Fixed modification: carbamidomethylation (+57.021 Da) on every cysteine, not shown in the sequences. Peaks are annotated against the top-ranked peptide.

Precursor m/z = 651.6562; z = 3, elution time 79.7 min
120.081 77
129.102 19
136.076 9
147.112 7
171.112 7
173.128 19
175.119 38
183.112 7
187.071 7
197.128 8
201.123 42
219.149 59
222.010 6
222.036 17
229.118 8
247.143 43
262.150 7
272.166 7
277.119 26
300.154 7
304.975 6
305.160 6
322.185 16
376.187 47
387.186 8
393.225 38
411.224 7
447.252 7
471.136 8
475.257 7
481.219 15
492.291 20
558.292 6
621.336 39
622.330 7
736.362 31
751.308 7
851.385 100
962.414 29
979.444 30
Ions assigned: y1+ = 175.119 | y2+ = 322.185 | y3+ = 393.225 | y4+ = 492.291 | y5+ = 621.336 | y6+ = 736.362 | y7+ = 851.385 | y8+ = 979.444 | b2+ = 247.143 | b3+ = 376.187 | b4+ = 475.257 | y2-NH3+ = 305.160 | y8-NH3+ = 962.414 | y8-H2O++ = 481.219 | a2+ = 219.149 | int VA = 171.112 | int SL-CO = 173.128 | int SL-H2O = 183.112 | int AD = 187.071 | int SL = 201.123 | int EV = 229.118 | int FE = 277.119 | int LAD = 300.154 | int SLAD = 387.186 | Imm-F = 120.081
Best candidate: VFEVSLADLQN[Deamidated]DEVAFR, 99%
Mods: deamidation on N11
Calculated mass: 1951.9527 Da
Precursor error: -3.0 ppm
Bond coverage: 11 of 16
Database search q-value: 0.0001
Residues the ladder does not order: V1-F2, S5-L9

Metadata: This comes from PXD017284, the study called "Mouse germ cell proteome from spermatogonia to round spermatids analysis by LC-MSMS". Sample organism: Mus musculus. The sample: material: male germ cells; time: round spermatids; fraction: fraction 1. enzyme=trypsin. MS instrument: Q Exactive HF | fragmentation: HCD.